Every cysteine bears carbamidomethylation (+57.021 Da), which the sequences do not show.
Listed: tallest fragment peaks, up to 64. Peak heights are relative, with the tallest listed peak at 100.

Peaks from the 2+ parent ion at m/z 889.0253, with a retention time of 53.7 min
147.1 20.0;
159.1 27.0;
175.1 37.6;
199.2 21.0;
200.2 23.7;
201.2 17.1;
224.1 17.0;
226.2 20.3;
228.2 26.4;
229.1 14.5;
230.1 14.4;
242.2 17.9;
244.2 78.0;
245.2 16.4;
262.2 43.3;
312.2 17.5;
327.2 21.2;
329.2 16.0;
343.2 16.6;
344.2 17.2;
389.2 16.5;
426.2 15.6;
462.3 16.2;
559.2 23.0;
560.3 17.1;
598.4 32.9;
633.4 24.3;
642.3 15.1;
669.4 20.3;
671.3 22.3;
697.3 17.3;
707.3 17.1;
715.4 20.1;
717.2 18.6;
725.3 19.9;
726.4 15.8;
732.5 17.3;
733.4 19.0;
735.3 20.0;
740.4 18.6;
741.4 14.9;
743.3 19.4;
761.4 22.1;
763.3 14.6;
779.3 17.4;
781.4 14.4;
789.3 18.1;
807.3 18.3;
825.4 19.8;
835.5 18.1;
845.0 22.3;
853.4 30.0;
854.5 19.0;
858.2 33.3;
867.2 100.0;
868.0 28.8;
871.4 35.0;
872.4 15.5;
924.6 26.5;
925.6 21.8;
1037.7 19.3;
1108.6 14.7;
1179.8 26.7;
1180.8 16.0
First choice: VVLHGSFIAIAAPGSIPK - 0.99
Chemical formula: C84H137N21O21
Species: Trypanosoma brucei
Measured neutral mass: 1776.036 Da
Peaks accounted for: 147.1 (y1), 199.2 (b2), 226.2 (y2-H2O), 244.2 (y2), 312.2 (b3), 598.4 (y6), 669.4 (y7), 733.4 (y15++), 740.4 (y8 or b7), 825.4 (a8), 835.5 (b8-H2O or y9-H2O), 853.4 (b8 or y9), 924.6 (y10 or b9), 1037.7 (y11 or b10), 1108.6 (b11), 1179.8 (b12), 1180.8 (b12 13C)

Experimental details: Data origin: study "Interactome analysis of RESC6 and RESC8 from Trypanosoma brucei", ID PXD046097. Taxonomy: Trypanosoma brucei. Sample conditions: strain: procyclic form 29-13; material: mitochondrial extract; extract: streptavidin pulldown of biotinylated proteins; genotype: RESC8-TurboID, RESC14 RNAi. Protein digestion was performed with trypsin. Note that the data were acquired on Orbitrap Fusion Lumos with HCD fragmentation. MS2 resolution: low (0.5 m/z tolerance).